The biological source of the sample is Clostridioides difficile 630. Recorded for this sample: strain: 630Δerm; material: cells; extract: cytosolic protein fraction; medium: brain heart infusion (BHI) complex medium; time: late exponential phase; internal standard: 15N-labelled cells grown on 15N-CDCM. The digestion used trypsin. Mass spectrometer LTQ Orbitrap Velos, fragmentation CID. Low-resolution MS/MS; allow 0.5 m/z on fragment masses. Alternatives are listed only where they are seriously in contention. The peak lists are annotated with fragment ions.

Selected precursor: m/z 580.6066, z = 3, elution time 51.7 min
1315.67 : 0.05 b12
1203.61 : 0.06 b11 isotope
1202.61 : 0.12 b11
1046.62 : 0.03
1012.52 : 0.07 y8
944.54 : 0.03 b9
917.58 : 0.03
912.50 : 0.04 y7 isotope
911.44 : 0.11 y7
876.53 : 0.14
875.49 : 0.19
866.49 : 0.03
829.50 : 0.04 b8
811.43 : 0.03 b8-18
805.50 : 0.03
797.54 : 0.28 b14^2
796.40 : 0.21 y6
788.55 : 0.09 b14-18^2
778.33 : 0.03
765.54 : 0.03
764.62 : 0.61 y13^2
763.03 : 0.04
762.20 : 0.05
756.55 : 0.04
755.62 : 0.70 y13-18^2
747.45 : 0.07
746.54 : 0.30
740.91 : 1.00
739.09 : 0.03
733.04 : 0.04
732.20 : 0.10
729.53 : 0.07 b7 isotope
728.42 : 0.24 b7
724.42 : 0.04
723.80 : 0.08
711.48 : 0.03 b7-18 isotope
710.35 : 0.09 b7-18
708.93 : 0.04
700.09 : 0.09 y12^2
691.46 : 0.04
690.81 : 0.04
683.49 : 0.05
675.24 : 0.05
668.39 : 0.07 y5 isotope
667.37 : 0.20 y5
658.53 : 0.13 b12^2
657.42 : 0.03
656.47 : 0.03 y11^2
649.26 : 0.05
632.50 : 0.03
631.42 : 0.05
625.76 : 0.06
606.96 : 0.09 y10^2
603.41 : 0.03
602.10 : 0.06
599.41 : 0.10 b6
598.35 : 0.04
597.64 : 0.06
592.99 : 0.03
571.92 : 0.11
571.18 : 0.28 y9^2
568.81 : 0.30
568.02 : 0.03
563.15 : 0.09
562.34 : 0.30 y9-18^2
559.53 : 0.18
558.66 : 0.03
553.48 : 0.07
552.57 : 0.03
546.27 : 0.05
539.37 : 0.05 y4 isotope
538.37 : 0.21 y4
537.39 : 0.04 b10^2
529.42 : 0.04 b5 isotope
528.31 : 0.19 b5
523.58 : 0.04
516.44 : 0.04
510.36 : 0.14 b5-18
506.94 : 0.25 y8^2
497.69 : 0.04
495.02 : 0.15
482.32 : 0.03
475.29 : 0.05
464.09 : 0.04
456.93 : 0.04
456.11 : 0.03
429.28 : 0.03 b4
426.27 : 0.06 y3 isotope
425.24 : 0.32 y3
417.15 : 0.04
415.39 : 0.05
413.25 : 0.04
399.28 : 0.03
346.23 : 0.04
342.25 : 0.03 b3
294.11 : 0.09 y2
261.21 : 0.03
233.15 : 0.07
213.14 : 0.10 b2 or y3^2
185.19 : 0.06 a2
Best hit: LVESVAETDEELMM(ox)K (high, 95%); alternatively LVESVAETDEELM(ox)MK (very low, 5%)
Localization is not certain.
Modified residues: oxidation on M14
Elemental formula: C72H122N16O29S2
Monoisotopic mass: 1738.8005 Da
Explained intensity: 56%
Protein match: Elongation factor G (fusA, Q18CF4)
Protein positions: 214-228
Taxon: Clostridioides difficile
Precursor neutral mass: 1738.798 Da
Residues whose order the peaks leave open: L1-V2